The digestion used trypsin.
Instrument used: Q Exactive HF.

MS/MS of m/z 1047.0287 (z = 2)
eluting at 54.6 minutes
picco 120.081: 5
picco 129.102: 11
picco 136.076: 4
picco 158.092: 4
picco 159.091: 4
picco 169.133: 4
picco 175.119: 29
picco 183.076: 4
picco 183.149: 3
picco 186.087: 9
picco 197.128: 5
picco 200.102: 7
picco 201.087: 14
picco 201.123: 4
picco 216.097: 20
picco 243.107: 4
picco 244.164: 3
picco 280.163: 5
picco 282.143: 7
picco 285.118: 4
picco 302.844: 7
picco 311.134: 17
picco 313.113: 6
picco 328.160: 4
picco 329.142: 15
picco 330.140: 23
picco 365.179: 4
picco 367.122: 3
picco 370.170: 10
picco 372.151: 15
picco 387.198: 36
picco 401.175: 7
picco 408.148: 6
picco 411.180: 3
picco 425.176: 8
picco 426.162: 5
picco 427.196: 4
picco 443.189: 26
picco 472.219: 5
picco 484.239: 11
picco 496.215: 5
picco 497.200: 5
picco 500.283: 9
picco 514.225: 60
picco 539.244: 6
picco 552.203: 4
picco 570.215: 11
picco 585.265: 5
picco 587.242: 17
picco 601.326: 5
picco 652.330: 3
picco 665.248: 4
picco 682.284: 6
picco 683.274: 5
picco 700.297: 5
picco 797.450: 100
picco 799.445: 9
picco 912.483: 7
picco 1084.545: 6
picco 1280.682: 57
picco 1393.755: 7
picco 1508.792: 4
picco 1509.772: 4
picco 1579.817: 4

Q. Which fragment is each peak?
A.
y1: 175.119
y3: 387.198
y4: 500.283
y5: 601.326
y7: 797.450
y8: 912.483
y10: 1084.545
y12: 1280.682
y13: 1393.755
y14: 1508.792
y15: 1579.817
b2: 201.087
b3: 329.142
b4: 443.189
b5: 514.225
b6: 585.265
b7: 700.297
y1-NH3: 158.092
y3-NH3: 370.170
b2-H2O: 183.076
b3-H2O: 311.134
b4-H2O: 425.176
b4-NH3: 426.162
b5-H2O: 496.215
b5-NH3: 497.200
b7-H2O: 682.284
b7-NH3: 683.274
int(PV-CO): 169.133
int(NA): 186.087
int(PV): 197.128
int(VT): 201.123
int(SQ): 216.097
int(QN): 243.107
int(SQN): 330.140
int(NAAD): 372.151
int(SQNA): 401.175
int(PVATD): 484.239

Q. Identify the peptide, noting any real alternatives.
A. {"[+42.0106]-ASQNAADIPVATDPVTLPDR": "99%"}

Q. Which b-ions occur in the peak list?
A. b2, b3, b4, b5, b6 and b7.

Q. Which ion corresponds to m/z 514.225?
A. The peak at m/z 514.225 is b5: the first 5 residues (ASQNA), charge 1+.